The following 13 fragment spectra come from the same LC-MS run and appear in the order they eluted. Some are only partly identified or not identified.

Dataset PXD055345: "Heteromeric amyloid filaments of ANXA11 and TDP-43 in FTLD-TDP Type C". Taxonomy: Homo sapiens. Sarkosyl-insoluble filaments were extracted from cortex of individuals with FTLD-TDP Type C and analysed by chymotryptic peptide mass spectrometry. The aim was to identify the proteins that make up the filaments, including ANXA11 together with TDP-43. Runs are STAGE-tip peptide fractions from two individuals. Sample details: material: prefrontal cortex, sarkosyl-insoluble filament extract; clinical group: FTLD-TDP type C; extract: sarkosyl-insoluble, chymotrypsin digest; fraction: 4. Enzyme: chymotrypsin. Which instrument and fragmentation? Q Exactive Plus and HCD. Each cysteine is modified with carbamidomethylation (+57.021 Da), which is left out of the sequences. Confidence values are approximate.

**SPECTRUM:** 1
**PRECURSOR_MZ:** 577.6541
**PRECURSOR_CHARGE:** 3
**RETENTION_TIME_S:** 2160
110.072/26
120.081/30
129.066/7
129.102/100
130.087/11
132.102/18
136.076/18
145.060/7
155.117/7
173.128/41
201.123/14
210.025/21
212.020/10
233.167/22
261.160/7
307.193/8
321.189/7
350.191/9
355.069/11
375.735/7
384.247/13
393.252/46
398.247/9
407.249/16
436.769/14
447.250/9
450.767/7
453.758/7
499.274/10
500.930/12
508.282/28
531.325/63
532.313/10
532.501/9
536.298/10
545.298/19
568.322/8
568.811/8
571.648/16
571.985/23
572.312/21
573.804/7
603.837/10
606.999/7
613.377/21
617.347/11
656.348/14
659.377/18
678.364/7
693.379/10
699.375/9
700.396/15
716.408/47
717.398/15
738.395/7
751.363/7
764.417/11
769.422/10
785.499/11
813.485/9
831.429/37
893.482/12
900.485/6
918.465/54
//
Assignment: SLRKGASLSN(deam)GQGSRVL - 98%
Error: -1.7 ppm
Species: Homo sapiens
Residues whose order the peaks leave open: S1-L2, R3-A6, S7-L8, G13-V16
Annotation: internal-GA = 129.066, y1 = 132.102, internal-GS = 145.060, a2 = 173.128, b2 = 201.123, b6^2+ = 307.193, y6-H2O^2+ = 321.189, y7-NH3^2+ = 350.191, b8-H2O^2+ = 398.247, b8^2+ = 407.249, b9^2+ = 450.767, b10-H2O^2+ = 499.274, b10^2+ = 508.282, y5 = 531.325, parent-H2O^3+ = 571.648, parent-NH3^3+ = 571.985, b6 = 613.377, y6 = 659.377, y7-NH3 = 699.375, y7 = 716.408, a8 = 785.499, b8 = 813.485, y8 = 831.429, y9 = 918.465

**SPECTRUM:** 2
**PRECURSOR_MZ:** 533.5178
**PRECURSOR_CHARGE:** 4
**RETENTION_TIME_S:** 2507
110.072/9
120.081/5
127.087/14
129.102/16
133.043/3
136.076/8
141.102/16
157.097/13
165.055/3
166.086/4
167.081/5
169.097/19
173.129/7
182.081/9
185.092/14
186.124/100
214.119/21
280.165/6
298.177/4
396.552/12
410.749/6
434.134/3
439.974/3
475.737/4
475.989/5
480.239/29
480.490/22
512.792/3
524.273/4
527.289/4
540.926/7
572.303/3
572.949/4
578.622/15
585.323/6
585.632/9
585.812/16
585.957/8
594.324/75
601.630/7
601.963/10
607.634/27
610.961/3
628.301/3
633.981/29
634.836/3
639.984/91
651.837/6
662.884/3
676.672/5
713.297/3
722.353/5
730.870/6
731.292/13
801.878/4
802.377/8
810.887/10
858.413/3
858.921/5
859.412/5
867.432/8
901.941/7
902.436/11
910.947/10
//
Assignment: NVPSLCGTDHTERRGRIY - 99%
Error: +1.5 ppm
Species: Homo sapiens
Residues whose order the peaks leave open: N1-V2, G7-T8, H10-E12, R13-I17
Annotation: H immonium = 110.072, C(cam) immonium = 133.043, Y immonium = 136.076, internal-PS-CO = 157.097, internal-PS-H2O = 167.081, y1 = 182.081, internal-PS = 185.092, a2 = 186.124, b2 = 214.119, internal-PSL-H2O = 280.165, internal-PSL = 298.177, y9^3+ = 396.552, y6^2+ = 410.749, internal-CGTD = 434.134, y16^4+ = 480.239, y16^4+ isotope = 480.490, y13^3+ = 540.926, y14^3+ = 578.622, y9-H2O^2+ = 585.323, y9-NH3^2+ = 585.812, y9^2+ = 594.324, y15^3+ = 607.634, y16^3+ = 639.984, y10^2+ = 651.837, y12-NH3^2+ = 722.353, y12^2+ = 730.870, y13-H2O^2+ = 801.878, y13-NH3^2+ = 802.377, y13^2+ = 810.887, y14-NH3^2+ = 858.921, y14^2+ = 867.432, y15-H2O^2+ = 901.941, y15-NH3^2+ = 902.436, y15^2+ = 910.947

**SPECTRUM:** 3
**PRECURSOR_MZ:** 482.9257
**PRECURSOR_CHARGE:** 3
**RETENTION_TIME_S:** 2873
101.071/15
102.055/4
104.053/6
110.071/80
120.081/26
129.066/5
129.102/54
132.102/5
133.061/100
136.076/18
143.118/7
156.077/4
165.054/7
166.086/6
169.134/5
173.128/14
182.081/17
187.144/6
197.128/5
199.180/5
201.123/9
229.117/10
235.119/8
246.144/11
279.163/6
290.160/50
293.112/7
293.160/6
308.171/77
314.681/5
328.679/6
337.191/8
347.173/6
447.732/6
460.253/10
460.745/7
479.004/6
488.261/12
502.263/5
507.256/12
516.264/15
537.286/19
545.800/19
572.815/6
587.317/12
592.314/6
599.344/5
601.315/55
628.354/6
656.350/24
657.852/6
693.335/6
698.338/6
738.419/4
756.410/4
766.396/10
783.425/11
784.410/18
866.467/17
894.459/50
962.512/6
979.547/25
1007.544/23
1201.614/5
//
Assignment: GIHPVAGRMPGQLN - 90%
Error: -0.6 ppm
Species: Homo sapiens
Residues whose order the peaks leave open: G1-H3, P4-M9, P10-G11
Annotation: Q immonium = 101.071, M immonium = 104.053, H immonium = 110.071, internal-AG = 129.066, y1 = 133.061, a2 = 143.118, internal-PV-CO = 169.134, internal-PV = 197.128, y2-NH3 = 229.117, internal-HP = 235.119, y2 = 246.144, b6-H2O^2+ = 279.163, b3-H2O = 290.160, b3 = 308.171, b9^2+ = 460.253, b11^2+ = 537.286, b12-H2O^2+ = 592.314, b12^2+ = 601.315, b13^2+ = 657.852, b12 = 1201.614

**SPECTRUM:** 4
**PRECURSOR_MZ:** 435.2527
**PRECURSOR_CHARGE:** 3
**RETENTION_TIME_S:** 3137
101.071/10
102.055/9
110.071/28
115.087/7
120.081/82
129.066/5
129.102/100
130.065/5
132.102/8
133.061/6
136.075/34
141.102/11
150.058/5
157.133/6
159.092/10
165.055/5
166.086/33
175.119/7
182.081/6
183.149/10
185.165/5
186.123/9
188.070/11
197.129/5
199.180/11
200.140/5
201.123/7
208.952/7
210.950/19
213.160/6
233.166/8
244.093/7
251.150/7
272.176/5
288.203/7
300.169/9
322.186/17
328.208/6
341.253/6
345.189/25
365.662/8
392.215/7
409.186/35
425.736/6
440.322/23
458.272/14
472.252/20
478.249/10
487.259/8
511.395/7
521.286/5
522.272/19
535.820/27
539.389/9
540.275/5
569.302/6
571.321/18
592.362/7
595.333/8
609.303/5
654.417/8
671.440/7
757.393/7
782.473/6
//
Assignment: KVLVVDQLSM(ox)R - 90%
Error: +2.5 ppm
Species: Homo sapiens
Residues whose order the peaks leave open: K1-L3, S9-M10
Annotation: Q immonium = 101.071, y1 = 175.119, b3 = 341.253, y3-CH4SO = 345.189, y3 = 409.186, b4 = 440.322, y4-CH4SO = 458.272, a5 = 511.395, y4 = 522.272, b5 = 539.389, b6 = 654.417, b7 = 782.473

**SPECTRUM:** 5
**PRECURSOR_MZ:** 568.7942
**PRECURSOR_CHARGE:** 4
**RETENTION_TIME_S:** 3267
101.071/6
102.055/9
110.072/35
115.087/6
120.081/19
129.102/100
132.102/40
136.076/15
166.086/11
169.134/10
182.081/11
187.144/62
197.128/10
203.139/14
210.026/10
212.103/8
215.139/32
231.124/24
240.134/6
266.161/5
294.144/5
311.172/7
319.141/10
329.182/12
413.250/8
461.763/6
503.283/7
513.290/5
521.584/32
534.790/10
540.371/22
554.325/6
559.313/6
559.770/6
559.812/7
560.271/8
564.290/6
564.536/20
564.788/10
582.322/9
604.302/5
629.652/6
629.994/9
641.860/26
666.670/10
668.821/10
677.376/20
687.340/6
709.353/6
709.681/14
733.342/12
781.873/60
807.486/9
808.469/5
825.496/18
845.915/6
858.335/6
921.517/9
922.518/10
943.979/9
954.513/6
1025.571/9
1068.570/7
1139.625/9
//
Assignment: KQEPVKPEEGRDMANRIGAF - 90%
Error: +2.1 ppm
Species: Homo sapiens
Residues whose order the peaks leave open: K1-E3, P4-V5, G10-A14, N15-I17, G18-A19
Annotation: Q immonium = 101.071, E immonium = 102.055, b2-H2O^2+ = 120.081, y1 = 166.086, b2-NH3 = 240.134, y3 = 294.144, y14^3+ = 521.584, a5 = 554.325, y15^3+ = 564.290, parent-NH3^4+ = 564.536, parent-NH3^4+ isotope = 564.788, b5 = 582.322, y11^2+ = 604.302, y17^3+ = 629.652, y12^2+ = 668.821, y6 = 677.376, y13^2+ = 733.342, y14^2+ = 781.873, b7 = 807.486, y15^2+ = 845.915, y17^2+ = 943.979

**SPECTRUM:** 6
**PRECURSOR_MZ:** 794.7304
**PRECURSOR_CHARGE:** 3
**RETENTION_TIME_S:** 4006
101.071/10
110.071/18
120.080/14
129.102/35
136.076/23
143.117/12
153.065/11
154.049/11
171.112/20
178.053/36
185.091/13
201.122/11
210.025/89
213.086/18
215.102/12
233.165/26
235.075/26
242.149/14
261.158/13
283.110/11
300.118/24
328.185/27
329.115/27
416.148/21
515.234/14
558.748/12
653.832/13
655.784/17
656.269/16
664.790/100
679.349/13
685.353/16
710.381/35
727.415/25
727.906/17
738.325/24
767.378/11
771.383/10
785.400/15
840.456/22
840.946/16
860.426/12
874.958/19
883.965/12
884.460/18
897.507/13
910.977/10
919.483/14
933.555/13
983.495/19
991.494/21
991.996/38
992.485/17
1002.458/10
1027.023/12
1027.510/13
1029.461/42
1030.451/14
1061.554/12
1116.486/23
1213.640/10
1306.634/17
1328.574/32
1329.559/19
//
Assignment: ISNRNKAILQLDSPESAQSM(ox)Y via the M+1 peak - 90%
Species: Homo sapiens
Residues whose order the peaks leave open: I1-S2, N3-I8, L9-S13, P14-E15, M20-Y21
Annotation: Q immonium = 101.071, Y immonium = 136.076, b2 = 201.122, y2 = 329.115, y3 = 416.148, b13^2+ = 727.415, b15^2+ = 840.456, b16-H2O^2+ = 874.958, b16^2+ = 883.965, b16^2+ isotope = 884.460, b8 = 897.507, b17-NH3^2+ = 910.977, b17^2+ = 919.483, b19^2+ = 1027.023

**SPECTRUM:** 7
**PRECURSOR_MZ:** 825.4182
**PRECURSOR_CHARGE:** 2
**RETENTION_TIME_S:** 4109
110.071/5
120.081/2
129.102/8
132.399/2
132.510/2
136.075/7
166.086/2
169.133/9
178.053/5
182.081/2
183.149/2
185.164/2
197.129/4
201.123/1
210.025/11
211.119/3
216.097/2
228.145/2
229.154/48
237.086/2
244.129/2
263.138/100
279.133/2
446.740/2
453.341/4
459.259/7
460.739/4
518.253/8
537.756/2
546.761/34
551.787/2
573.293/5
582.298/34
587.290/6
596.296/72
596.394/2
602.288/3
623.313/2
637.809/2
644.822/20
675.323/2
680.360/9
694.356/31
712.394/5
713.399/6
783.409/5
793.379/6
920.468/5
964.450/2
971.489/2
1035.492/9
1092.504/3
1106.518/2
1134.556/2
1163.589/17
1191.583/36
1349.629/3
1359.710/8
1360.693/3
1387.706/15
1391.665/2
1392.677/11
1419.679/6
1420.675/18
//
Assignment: ARPQGSSVHDGVPVPF - 99%
Error: -6.2 ppm
Species: Homo sapiens
Residues whose order the peaks leave open: A1-R2, P3-V8
Annotation: H immonium = 110.071, F immonium = 120.081, y1 = 166.086, internal-VP-CO = 169.133, internal-VP = 197.129, b2-NH3 = 211.119, b2 = 228.145, y2 = 263.138, y4 = 459.259, b9^2+ = 460.739, b10^2+ = 518.253, b11-H2O^2+ = 537.756, b11^2+ = 546.761, b12-H2O^2+ = 587.290, b12^2+ = 596.296, b13^2+ = 644.822, b14^2+ = 694.356, b8 = 783.409, b9 = 920.468, b10 = 1035.492, a12 = 1163.589, b12 = 1191.583, a14 = 1359.710, b14 = 1387.706

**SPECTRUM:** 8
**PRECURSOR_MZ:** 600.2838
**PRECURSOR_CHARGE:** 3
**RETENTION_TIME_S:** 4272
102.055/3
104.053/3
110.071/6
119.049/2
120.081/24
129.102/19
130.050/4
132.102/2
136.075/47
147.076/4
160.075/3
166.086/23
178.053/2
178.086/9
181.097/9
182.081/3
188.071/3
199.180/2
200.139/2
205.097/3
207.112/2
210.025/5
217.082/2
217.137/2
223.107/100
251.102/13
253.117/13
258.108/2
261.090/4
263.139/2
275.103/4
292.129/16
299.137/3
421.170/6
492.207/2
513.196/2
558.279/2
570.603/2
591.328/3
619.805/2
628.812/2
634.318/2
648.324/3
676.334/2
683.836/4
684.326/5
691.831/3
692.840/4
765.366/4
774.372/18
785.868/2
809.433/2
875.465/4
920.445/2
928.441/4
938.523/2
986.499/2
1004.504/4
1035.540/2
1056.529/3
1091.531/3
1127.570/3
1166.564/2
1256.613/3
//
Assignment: SYYQEAKSSKIMESF via the M+1 peak - 99%
Residues whose order the peaks leave open: S1-Y2, S8-I11, M12-E13
Annotation: E immonium = 102.055, M immonium = 104.053, F immonium = 120.081, Y immonium = 136.075, y1 = 166.086, internal-AK = 200.139, internal-ES = 217.082, a2 = 223.107, b2 = 251.102, y2 = 253.117, internal-QE = 258.108, internal-ME = 261.090, internal-YQ = 292.129, internal-YQE = 421.170, internal-YQEA = 492.207, y4 = 513.196, y11-H2O^2+ = 619.805, y11^2+ = 628.812, b11-H2O^2+ = 634.318, y12-H2O^2+ = 683.836, y12-NH3^2+ = 684.326, y12^2+ = 692.840, y13-H2O^2+ = 765.366, y13^2+ = 774.372, y8 = 928.441, y9 = 1056.529, y10 = 1127.570, y11 = 1256.613

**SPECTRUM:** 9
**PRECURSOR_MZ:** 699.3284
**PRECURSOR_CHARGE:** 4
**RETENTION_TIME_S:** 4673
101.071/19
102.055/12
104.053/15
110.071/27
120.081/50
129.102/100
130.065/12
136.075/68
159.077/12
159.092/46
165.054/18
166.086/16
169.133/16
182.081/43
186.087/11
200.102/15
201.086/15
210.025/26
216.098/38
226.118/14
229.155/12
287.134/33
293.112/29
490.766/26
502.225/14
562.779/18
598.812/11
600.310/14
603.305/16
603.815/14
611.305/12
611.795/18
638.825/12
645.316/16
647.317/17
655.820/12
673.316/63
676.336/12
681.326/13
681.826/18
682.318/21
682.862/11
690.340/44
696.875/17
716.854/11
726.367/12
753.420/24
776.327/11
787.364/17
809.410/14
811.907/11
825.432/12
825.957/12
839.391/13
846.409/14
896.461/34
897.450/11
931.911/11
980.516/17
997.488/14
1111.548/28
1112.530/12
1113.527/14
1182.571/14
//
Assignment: KKQSHAASAAPQASSPPDYTMAWAEY via the M+1 peak - 55%; or KKQSHAASAAPQ(deam)ASSPPDYTMAWAEY - 5%
Deamidation and a 13C precursor both add about 1 Da.
Annotation for the first candidate: Q immonium = 101.071, E immonium = 102.055, M immonium = 104.053, H immonium = 110.071, b2^2+ = 129.102, Y immonium = 136.075, W immonium = 159.092, y1 = 182.081, internal-QAS = 287.134, y2-H2O = 293.112, b10^2+ = 490.766, b10 = 980.516, b22^2+ = 1113.527

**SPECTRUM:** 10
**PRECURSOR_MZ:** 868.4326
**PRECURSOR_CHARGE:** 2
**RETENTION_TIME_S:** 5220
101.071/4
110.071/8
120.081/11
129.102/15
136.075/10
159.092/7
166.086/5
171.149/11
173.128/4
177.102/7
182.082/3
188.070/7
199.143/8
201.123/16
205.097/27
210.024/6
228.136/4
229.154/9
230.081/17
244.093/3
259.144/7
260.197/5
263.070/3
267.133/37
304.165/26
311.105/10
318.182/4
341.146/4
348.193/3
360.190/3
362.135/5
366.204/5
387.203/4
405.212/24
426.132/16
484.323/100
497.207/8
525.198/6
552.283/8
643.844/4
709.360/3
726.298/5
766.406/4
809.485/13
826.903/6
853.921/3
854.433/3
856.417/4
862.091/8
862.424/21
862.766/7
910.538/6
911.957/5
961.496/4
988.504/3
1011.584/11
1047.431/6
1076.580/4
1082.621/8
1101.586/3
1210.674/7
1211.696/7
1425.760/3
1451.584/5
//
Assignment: YM(ox)DVQ(deam)ATTPLDPRVL - 60%; or YM(ox)DVQATTPLDPRVL via the M+1 peak - 30%
Deamidation and a 13C precursor both add about 1 Da.
Species: Homo sapiens
Annotation for the first candidate: Y immonium = 136.075, b2 = 311.105, b3-CH4SO = 362.135, b3 = 426.132, y4 = 484.323, a4 = 497.207, b4 = 525.198, y7 = 809.485, y8 = 910.538, y9 = 1011.584, y10 = 1082.621, y13 = 1425.760

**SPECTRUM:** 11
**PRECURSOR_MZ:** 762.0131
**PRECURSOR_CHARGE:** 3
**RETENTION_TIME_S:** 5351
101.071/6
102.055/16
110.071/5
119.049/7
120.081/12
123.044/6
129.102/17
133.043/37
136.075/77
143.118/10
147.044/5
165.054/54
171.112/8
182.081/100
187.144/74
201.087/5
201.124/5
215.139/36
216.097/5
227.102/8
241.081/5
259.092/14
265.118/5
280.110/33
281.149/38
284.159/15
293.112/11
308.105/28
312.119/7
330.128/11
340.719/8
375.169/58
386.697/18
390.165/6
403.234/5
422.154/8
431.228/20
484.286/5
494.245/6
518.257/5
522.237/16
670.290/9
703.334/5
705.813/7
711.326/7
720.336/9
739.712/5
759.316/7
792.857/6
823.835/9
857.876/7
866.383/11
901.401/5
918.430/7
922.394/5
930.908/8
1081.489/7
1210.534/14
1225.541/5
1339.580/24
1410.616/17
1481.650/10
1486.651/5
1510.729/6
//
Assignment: TICFPEYKGQNTYEEAAVY via the M+1 peak - 90%
Species: Homo sapiens
Residues whose order the peaks leave open: T1-I2, P5-T12, Y13-E14
Annotation: Q immonium = 101.071, E immonium = 102.055, F immonium = 120.081, C(cam) immonium = 133.043, Y immonium = 136.075, internal-AV-CO = 143.118, internal-AV = 171.112, y1 = 182.081, a2 = 187.144, internal-EA = 201.087, b2 = 215.139, internal-NT = 216.097, internal-PE = 227.102, internal-EE-H2O = 241.081, internal-EE = 259.092, internal-TY = 265.118, internal-CF-CO = 280.110, y2 = 281.149, internal-EY = 293.112, internal-CF = 308.105, internal-EEA-H2O = 312.119, internal-EEA = 330.128, b3 = 375.169, internal-PEY = 390.165, internal-YEE = 422.154, a4 = 494.245, internal-PEYK = 518.257, b4 = 522.237, b12-H2O^2+ = 711.326, b12^2+ = 720.336, b13-H2O^2+ = 792.857, b14-NH3^2+ = 857.876, b14^2+ = 866.383, b15-NH3^2+ = 922.394, b15^2+ = 930.908

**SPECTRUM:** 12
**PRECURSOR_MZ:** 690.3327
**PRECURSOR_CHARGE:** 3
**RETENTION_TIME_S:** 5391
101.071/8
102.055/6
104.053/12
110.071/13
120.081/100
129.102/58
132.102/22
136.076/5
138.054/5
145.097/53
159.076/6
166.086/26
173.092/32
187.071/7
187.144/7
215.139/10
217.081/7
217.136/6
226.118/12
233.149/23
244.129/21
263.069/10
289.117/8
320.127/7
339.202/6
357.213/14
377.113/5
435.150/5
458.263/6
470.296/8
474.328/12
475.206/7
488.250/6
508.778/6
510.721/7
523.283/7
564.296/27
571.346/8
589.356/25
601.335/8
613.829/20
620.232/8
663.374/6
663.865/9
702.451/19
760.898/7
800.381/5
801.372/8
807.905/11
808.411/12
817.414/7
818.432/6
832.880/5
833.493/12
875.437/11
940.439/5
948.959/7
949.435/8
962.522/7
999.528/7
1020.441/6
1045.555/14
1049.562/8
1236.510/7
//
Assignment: TAM(ox)DNASKNASEMIDKLTL - 99%
Error: -2.6 ppm
Species: Homo sapiens
Residues whose order the peaks leave open: T1-A2, S7-N9, M13-I14, K16-L17
Annotation: E immonium = 102.055, M immonium = 104.053, y1 = 132.102, a2 = 145.097, b2 = 173.092, y2-H2O = 215.139, y2 = 233.149, b3 = 320.127, internal-IDK = 357.213, internal-M(ox)DN = 377.113, b4 = 435.150, internal-DKLT = 458.263, internal-IDKL = 470.296, y4 = 474.328, b9^2+ = 475.206, internal-MIDK = 488.250, b10^2+ = 510.721, y5-H2O = 571.346, y5 = 589.356, b6 = 620.232, y14^2+ = 760.898, y16^2+ = 875.437, y17-NH3^2+ = 940.439, y17^2+ = 948.959, y8 = 962.522, b10 = 1020.441, y9 = 1049.562, b12 = 1236.510

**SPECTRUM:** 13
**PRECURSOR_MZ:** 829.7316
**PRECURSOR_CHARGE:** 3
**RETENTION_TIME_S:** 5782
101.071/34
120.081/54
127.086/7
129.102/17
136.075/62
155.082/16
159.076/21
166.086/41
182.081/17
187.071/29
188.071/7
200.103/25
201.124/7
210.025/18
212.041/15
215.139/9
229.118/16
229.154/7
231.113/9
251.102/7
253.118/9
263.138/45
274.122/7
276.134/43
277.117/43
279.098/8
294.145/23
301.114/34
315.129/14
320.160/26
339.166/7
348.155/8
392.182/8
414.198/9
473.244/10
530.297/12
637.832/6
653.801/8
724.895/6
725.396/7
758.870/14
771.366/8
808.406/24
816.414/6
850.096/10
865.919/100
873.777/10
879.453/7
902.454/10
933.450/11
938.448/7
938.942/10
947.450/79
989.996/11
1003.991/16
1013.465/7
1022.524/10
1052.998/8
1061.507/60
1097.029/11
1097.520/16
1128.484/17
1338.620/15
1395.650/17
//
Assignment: GDQINKDESYRPIVDYIDAQF via the M+1 peak - 99%
Species: Homo sapiens
Residues whose order the peaks leave open: G1-Q3, N5-D7, E8-R11, P12-I13
Annotation: Q immonium = 101.071, F immonium = 120.081, Y immonium = 136.075, internal-DA-CO = 159.076, y1 = 166.086, internal-DA = 187.071, internal-AQ = 200.103, internal-ID-CO = 201.124, internal-ID = 229.118, internal-SY = 251.102, y2-H2O = 276.134, y2-NH3 = 277.117, internal-DY = 279.098, y2 = 294.145, b3 = 301.114, internal-DAQ = 315.129, b6-NH3^2+ = 320.160, y3-NH3 = 348.155, internal-DYI = 392.182, b4 = 414.198, b11^2+ = 653.801, b13^2+ = 758.870, b7 = 771.366, b14^2+ = 808.406, b15^2+ = 865.919, b16-H2O^2+ = 938.448, b16-NH3^2+ = 938.942, b16^2+ = 947.450, b17^2+ = 1003.991, b18-NH3^2+ = 1052.998, b18^2+ = 1061.507, b19^2+ = 1097.029